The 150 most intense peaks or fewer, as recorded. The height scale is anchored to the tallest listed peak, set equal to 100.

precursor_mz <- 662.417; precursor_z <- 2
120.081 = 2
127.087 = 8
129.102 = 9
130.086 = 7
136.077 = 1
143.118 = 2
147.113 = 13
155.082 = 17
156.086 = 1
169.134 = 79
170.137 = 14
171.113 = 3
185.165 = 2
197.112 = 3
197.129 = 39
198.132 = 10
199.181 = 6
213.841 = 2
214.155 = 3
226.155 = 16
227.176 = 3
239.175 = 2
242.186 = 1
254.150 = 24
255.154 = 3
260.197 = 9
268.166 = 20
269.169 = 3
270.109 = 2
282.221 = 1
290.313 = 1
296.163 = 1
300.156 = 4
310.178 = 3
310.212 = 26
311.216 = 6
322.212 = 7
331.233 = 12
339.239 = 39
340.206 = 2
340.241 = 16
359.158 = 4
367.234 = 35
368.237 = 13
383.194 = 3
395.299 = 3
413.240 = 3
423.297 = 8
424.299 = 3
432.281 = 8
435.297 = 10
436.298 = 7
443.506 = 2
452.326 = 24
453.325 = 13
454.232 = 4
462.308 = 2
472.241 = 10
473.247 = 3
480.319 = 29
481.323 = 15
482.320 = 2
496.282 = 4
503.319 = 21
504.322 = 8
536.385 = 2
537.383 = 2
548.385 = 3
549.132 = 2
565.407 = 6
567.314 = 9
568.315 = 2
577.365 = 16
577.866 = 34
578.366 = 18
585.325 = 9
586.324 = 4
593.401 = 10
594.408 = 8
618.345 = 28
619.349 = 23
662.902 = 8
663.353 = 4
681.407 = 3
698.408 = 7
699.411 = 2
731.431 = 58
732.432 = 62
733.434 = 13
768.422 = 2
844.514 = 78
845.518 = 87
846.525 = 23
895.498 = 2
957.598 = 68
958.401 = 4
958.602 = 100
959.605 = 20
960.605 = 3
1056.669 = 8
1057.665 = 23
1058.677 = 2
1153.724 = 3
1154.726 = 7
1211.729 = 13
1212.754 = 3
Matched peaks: 129.102 -> y1-H2O | 130.086 -> y1-NH3 | 143.118 -> a2 | 147.113 -> y1 | 171.113 -> b2 | 242.186 -> y2-H2O | 254.150 -> int GPV | 255.154 -> int GPV isotope | 260.197 -> y2 | 268.166 -> b3 | 269.169 -> b3 isotope | 300.156 -> int LDA | 310.212 -> int PVL | 311.216 -> int PVL isotope | 331.233 -> y3 | 339.239 -> a4 | 340.241 -> a4 isotope | 359.158 -> int DATA | 367.234 -> b4 | 368.237 -> b4 isotope | 413.240 -> int LLDA | 423.297 -> int PVLL | 424.299 -> int PVLL isotope | 432.281 -> y4 | 452.326 -> a5 | 453.325 -> a5 isotope | 462.308 -> b5-H2O | 480.319 -> b5 | 481.323 -> b5 isotope | 503.319 -> y5 | 504.322 -> y5 isotope | 536.385 -> int PVLLL | 565.407 -> a6 | 577.365 -> y11^2+ | 593.401 -> b6 | 594.408 -> b6 isotope | 618.345 -> y6 | 619.349 -> y6 isotope | 731.431 -> y7 | 844.514 -> y8 | 957.598 -> y9 | 1056.669 -> y10 | 1153.724 -> y11
ID: LGPVLLLDATALK - 0.99
PTMs: none
Calculated mass: 1322.8173 Da
Share of listed intensity explained: 48%
Backbone bonds with an ion: 11 of 12
From protein: Interferon-related developmental regulator 2 (IFRD2, Q12894)
Residues the ladder does not order: L1-G2

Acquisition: Sample organism: Homo sapiens. Fragmentation used: HCD.